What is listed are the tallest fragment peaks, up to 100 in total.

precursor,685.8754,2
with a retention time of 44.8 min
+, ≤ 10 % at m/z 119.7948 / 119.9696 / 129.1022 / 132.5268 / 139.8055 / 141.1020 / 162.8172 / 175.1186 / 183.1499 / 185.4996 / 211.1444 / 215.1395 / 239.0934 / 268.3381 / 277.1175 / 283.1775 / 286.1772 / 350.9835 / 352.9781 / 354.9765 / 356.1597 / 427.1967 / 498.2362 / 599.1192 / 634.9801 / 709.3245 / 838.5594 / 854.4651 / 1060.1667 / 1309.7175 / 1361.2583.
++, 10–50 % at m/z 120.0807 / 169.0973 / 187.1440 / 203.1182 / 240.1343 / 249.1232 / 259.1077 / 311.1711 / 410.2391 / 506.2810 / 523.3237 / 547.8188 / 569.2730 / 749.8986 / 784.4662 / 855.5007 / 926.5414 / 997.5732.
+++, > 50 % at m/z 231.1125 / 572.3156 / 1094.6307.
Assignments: imm F 120.0807; internal-PA-CO 141.1020; internal-PA 169.0973; y1 175.1186; internal-LP-CO 183.1499; internal-LP 211.1444; internal-PAA 240.1343; a2 249.1232; b2-H2O 259.1077; b2 277.1175; internal-PAAA 311.1711; b3-H2O 356.1597; internal-PAAAV 410.2391; b4-H2O 427.1967; b5-H2O 498.2362; internal-PAAAVL 523.3237; y12++ 547.8188; b6-H2O 569.2730; y6 572.3156; y8 784.4662; y9 855.5007; y10 926.5414; y11 997.5732; y12 1094.6307
Suggested sequence: (ac)-SFPAAAVLPTGAAR
Conf.: almost certain, 99%
Formula: C62H99N17O18 | Explained intensity: 74% | Neutral mass: 1369.736 Da | Order taken from the database: S1-F2, V7-L8, P9-A13

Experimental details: The sample originates from Homo sapiens. Digestion was done with trypsin. These are HCD spectra.